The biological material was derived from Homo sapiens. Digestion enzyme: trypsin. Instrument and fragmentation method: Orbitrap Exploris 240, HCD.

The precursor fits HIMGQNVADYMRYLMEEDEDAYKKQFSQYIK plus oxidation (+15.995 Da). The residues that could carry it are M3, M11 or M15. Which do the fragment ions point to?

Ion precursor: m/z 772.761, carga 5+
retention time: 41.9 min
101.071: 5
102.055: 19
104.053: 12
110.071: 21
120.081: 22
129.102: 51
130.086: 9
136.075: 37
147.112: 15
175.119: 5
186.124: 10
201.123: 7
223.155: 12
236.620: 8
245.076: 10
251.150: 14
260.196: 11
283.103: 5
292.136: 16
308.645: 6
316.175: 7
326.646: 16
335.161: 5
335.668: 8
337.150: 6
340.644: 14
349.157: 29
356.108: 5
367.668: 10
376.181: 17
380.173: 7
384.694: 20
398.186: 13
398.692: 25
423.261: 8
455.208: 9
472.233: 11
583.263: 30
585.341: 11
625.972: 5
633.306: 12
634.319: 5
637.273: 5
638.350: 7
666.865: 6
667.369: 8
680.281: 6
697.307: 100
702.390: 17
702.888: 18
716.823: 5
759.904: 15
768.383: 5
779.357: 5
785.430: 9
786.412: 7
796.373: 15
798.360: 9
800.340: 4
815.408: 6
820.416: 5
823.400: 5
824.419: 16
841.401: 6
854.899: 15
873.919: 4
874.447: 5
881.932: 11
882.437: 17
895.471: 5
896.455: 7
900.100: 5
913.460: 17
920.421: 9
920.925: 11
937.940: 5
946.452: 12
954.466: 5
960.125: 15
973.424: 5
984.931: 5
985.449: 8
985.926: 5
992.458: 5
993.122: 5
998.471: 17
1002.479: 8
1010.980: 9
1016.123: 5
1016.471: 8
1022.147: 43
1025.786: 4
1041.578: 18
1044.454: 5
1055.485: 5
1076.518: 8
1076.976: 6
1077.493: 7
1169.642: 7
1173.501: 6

Localized to M3: HIM(ox)GQNVADYMRYLMEEDEDAYKKQFSQYIK. The fragment evidence, b5 at 583.263, b6 at 697.307 and y24^3 at 1022.147, agrees with M3 but not with M11. Take b5 at 583.263, b6 at 697.307 and y24^3 at 1022.147: this evidence fits M3 and not M15.

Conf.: 99%
Interpreted peaks: 101.071 imm. Q | 102.055 imm. E | 104.053 imm. M | 110.071 imm. H | 120.081 imm. F | 129.102 y1-H2O | 130.086 y1-NH3 | 136.075 imm. Y | 147.112 y1 | 223.155 a2 | 245.076 int. ED | 251.150 b2 | 260.196 y2 | 292.136 b5^2 | 340.644 b6-NH3^2 | 349.157 b6^2 | 380.173 b3-H2O | 384.694 y6-NH3^2 | 398.186 b3 | 398.692 b7^2 | 423.261 y3 | 455.208 b4 | 583.263 b5 | 585.341 y9^2 | 633.306 b6-CH4SO | 638.350 y5 | 666.865 y10^2 | 667.369 y10^2 isotope | 680.281 b6-NH3 | 697.307 b6 | 702.390 y11^2 | 702.888 y11^2 isotope | 716.823 b12^2 | 759.904 y12^2 | 768.383 y6-NH3 | 779.357 b7-NH3 | 785.430 y6 | 796.373 b7 | 798.360 b13^2 | 815.408 y13-H2O^2 | 824.419 y13^2 | 854.899 b14^2 | 881.932 y14^2 | 882.437 y14^2 isotope | 895.471 y7-H2O | 896.455 y7-NH3 | 913.460 y7 | 920.421 b15^2 | 920.925 b15^2 isotope | 937.940 y15-NH3^2 | 946.452 y15^2 | 960.125 y22^3 | 984.931 b16^2 | 998.471 y23^3 | 1002.479 y16-NH3^2 | 1010.980 y16^2 | 1022.147 y24^3 | 1025.786 b25^3 | 1041.578 y8 | 1076.518 y17^2